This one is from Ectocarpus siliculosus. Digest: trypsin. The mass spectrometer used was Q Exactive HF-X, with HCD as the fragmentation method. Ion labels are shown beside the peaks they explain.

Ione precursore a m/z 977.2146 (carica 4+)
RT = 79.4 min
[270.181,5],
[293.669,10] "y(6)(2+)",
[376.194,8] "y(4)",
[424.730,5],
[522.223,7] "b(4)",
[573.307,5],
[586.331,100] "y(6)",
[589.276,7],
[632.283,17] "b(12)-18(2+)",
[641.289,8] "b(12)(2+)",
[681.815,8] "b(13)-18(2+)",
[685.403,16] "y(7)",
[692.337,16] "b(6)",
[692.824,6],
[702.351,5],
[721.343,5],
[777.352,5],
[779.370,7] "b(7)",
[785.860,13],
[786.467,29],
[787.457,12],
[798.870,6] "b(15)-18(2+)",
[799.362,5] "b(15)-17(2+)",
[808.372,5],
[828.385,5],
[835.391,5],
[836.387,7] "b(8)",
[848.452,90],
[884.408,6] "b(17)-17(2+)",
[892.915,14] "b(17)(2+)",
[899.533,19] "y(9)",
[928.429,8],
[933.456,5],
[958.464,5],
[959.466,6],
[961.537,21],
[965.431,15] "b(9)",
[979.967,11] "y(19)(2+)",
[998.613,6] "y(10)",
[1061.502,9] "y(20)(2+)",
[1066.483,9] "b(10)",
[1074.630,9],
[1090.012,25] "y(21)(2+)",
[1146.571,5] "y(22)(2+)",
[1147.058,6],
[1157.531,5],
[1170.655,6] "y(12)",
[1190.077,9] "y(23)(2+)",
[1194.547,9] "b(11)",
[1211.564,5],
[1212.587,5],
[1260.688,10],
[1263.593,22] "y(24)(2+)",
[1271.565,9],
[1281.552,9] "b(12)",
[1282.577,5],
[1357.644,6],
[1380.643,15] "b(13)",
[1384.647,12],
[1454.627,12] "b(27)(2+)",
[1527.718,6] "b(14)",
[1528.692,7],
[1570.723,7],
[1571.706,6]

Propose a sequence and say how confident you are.
RSYDGISGETQSVFSLGYGEDDDKEGDVLTVPLGSGR, confident, 99%
Probably mixed in: AVVYQGTHGDENLGEVDALLPGATFVEK (3+, m/z 977.16): 270.181 is b(3), 848.452 is y(8), 961.537 is y(9), 1157.531 is b(11), 1260.688 is y(12), 1271.565 is b(12), 1384.647 is b(13), 1570.723 is b(15)